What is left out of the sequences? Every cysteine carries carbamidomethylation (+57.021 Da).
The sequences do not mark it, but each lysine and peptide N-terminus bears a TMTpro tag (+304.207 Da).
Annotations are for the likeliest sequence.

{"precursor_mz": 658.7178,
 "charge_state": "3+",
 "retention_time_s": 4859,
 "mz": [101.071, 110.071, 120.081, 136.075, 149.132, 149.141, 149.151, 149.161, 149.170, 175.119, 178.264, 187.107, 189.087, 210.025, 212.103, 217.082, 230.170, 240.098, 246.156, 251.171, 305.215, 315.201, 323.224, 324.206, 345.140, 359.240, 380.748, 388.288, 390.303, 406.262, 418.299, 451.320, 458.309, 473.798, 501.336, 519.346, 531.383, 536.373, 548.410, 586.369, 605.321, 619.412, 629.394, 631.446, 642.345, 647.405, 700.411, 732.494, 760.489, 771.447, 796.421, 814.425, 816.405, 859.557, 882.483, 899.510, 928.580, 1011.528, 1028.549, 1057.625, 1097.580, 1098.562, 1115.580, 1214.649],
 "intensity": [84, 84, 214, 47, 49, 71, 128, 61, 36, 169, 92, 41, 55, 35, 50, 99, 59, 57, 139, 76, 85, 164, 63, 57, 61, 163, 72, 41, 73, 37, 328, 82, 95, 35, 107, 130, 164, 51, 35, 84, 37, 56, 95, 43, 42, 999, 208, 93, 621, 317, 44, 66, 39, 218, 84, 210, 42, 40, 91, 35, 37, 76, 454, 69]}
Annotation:
647.405,b3
760.489,b4
1115.580,y10
418.299,b1
771.447,y7
859.557,b5
899.510,y8
700.411,y6
175.119,y1
359.240,y3
246.156,y2
519.346,b2
501.336,b2-H2O
217.082,SE internal
458.309,y4
629.394,b3-H2O
732.494,a4
1028.549,y9
305.215,cleaved tag
586.369,y5
882.483,y8-NH3
101.071,Imm-Q
1098.562,y10-NH3
390.303,a1
1214.649,y11
345.140,SEQ internal
619.412,a3
189.087,SE-CO internal
928.580,b6-H2O
187.107,VS internal
1011.528,y9-NH3
1097.580,y10-H2O
1057.625,b7-H2O
What it could be:
#1 ITQLVSEQANQVLAR (almost certain, 99%)
Modifications: only the fixed ones | Calculated mass: 1973.1230 Da | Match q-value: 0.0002 | Taxon: Mus musculus | Observed mass: 1973.132 Da | Order not shown by the fragments: none

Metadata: The origin of the sample is Mus musculus. Sample details: material: heart. Cleavage enzyme: trypsin. Recorded with HCD fragmentation (instrument: Orbitrap Fusion Lumos).